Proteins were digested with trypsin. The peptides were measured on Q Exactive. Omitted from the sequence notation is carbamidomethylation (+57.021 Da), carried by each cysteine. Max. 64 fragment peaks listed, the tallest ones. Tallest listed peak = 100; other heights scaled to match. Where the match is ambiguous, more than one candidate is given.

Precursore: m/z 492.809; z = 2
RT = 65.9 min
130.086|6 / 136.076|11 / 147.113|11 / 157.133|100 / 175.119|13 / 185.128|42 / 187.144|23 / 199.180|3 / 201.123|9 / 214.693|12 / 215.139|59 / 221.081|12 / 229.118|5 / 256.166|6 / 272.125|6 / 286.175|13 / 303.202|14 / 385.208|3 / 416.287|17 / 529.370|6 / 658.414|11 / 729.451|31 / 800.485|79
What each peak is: 175.119 -> y1 | 729.451 -> y5 | 800.485 -> y6 | 185.128 -> b2 | 256.166 -> b3 | 385.208 -> b4 | 157.133 -> a2
Proposed peptide: ALAQ[Deamidated]RLRR (prob. 95%)
Chemical formula: C41H77N17O11
Share of listed intensity explained: 56%
Bonds covered: 4 of 7
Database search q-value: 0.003